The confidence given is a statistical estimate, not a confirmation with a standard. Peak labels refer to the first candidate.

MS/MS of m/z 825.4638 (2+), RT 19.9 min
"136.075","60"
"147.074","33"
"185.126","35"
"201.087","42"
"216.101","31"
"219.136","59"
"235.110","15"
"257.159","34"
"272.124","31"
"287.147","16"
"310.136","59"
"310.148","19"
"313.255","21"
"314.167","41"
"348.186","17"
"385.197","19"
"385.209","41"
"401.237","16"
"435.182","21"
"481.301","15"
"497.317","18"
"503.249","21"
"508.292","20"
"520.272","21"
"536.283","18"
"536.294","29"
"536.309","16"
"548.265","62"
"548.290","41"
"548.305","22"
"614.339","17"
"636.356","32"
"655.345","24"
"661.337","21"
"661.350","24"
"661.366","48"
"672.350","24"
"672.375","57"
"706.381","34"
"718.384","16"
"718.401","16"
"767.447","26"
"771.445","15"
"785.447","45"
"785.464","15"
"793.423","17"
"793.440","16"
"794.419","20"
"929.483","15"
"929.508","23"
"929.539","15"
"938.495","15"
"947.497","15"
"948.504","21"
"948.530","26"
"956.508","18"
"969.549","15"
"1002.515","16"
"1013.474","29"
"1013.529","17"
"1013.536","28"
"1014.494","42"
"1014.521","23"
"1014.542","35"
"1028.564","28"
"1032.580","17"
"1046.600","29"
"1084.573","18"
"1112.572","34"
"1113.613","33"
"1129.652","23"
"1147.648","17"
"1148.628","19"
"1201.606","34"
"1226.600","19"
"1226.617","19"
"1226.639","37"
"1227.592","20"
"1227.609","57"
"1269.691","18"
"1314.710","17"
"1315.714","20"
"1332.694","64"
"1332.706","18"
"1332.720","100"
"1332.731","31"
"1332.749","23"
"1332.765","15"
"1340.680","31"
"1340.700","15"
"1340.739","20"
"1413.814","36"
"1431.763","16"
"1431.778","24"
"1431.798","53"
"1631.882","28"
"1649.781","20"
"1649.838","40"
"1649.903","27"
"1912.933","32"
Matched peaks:
136.075: Imm-Y
185.126: b2
219.136: y2
272.124: internal AEA
314.167: b3
385.209: b4
548.265: b5
661.350: b6
718.384: b7
929.508: b9-H2O
1028.564: b10-H2O
1046.600: b10
1147.648: b11
1314.710: b13-H2O
1315.714: b13-NH3
1332.720: b13
1431.778: b14
Possible sequences: {"IAEAYLGKTVTNAVVT": 0.99}
Modified residues: none; Chemical formula: C74H124N18O24; Monoisotopic mass: 1648.9036 Da; Mass error: +5.7 ppm; Share of listed intensity explained: 23%; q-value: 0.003; Protein: Heat shock cognate 71 kDa protein (HSPA8, P11142); Observed mass: 1648.913 Da

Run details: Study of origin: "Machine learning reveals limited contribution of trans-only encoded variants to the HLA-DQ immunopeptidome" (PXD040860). Source organism: Homo sapiens. Sample details: run type: fraction series; strain: IHW09072; material: HLA-homozygous B lymphoblastoid cells; medium: RPMI with 15% fetal bovine serum and sodium pyruvate; extract: HLA-DQ-bound peptides (SPVL3 antibody affinity eluate); fraction: RP-HPLC fraction 21. The experiment did not involve protease digestion of the sample. MS/MS acquired on TripleTOF 5600.